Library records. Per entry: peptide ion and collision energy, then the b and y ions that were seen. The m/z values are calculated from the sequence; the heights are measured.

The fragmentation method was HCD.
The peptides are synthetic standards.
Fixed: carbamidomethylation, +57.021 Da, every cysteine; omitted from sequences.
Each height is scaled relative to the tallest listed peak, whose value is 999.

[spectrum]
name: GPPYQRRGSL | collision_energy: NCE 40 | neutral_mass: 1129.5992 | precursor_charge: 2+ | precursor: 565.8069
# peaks
132.102(41) y1
155.081(999) b2
219.134(49) y2
252.134(219) b3
428.233(164) b7^2
432.257(161) y4
456.744(79) b8^2
488.770(128) y8^2
500.260(379) b9^2
537.296(199) y9^2
879.480(75) y7
976.532(318) y8

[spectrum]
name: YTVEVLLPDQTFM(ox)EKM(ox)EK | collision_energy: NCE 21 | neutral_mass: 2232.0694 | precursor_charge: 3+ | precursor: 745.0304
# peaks
147.113(11) y1
265.118(425) b2
364.187(54) b3
423.191(19) y3
487.720(10) y7^2
493.229(243) b4
538.244(7) y8^2
592.298(184) b5
602.273(26) y9^2
659.786(18) y10^2
680.328(10) y5
705.382(118) b6
708.313(941) y11^2
764.855(638) y12^2
818.466(69) b7
821.397(999) y13^2
870.931(544) y14^2
935.452(646) y15^2
984.986(619) y16^2
1035.510(108) y17^2
1203.538(10) y9
1415.618(67) y11

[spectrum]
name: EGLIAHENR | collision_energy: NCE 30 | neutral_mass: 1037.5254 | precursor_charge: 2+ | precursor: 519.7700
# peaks
175.119(77) y1
187.071(200) b2
278.135(118) y4^2
289.162(167) y2
300.155(352) b3
313.654(159) y5^2
370.196(233) y6^2
413.239(28) b4
418.204(158) y3
426.738(88) y7^2
455.249(133) y8^2
555.263(499) y4
621.336(23) b6
626.300(999) y5
739.385(308) y6
750.378(29) b7
852.469(26) y7
909.490(11) y8

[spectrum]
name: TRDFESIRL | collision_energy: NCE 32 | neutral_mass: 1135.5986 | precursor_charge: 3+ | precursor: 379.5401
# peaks
132.102(30) y1
187.095(41) b3^2
244.663(18) y4^2
258.156(112) b2
288.203(338) y2
373.183(998) b3
401.287(237) y3
488.319(999) y4
520.251(459) b4
617.362(106) y5
649.294(103) b5
736.326(17) b6